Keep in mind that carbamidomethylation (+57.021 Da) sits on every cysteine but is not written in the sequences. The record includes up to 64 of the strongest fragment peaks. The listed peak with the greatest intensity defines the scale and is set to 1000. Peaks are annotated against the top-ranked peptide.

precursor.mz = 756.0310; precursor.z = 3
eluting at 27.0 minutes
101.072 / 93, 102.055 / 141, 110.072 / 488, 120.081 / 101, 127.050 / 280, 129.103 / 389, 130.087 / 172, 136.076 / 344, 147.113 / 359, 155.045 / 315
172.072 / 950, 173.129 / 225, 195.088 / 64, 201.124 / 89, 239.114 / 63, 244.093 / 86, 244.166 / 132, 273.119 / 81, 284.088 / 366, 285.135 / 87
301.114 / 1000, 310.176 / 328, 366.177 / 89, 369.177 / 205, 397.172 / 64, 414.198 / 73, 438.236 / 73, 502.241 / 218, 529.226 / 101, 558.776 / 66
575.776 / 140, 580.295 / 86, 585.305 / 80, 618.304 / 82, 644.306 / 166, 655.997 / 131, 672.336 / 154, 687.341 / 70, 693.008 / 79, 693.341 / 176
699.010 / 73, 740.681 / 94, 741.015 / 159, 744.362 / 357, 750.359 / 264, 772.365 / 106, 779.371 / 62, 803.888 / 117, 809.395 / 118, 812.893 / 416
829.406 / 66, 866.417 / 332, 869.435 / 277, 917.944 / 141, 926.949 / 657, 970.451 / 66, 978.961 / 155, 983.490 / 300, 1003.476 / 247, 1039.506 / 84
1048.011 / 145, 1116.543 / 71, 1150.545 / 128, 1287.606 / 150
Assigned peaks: 147.113 (y1) | 310.176 (y2) | 438.236 (y3) | 585.305 (y4) | 672.336 (y5) | 809.395 (y6) | 866.417 (y7) | 1003.476 (y8) | 502.241 (y8++) | 1150.545 (y9) | 575.776 (y9++) | 1287.606 (y10) | 644.306 (y10++) | 744.362 (y12++) | 812.893 (y13++) | 869.435 (y14++) | 926.949 (y15++) | 983.490 (y16++) | 655.997 (y16+++) | 1048.011 (y17++) | 699.010 (y17+++) | 172.072 (b2) | 301.114 (b3) | 414.198 (b4) | 529.226 (b5) | 779.371 (b7) | 1116.543 (b10) | 558.776 (b10++) | 978.961 (b17++) | 129.103 (y1-H2O) | 130.087 (y1-NH3) | 803.888 (y13-H2O++) | 917.944 (y15-H2O++) | 1039.506 (y17-NH3++) | 155.045 (b2-NH3) | 284.088 (b3-NH3) | 397.172 (b4-NH3) | 970.451 (b17-NH3++) | 273.119 (a3) | 750.359 (parent-NH3+++) | 173.129 (int. TV-CO) | 195.088 (int. HG) | 201.124 (int. TV) | 239.114 (int. HT) | 244.093 (int. NE) | 285.135 (int. HF) | 366.177 (int. DLH) | 101.072 (Imm-Q) | 102.055 (Imm-E) | 110.072 (Imm-H) | 120.081 (Imm-F) | 136.076 (Imm-Y)
Proposed sequence: GNEIDLHTVHFHGHSFQYK
Confidence: very strong, 99%
Formula: C103H144N30O29; Monoisotopic mass: 2265.0715 Da; Error: -0.2 ppm; Intensity explained: 88%; Bonds covered: 16 of 18; Species: Homo sapiens; Observed mass: 2265.071 Da

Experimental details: Species: Homo sapiens. Sample conditions: material: blood plasma. Dissociation method: HCD.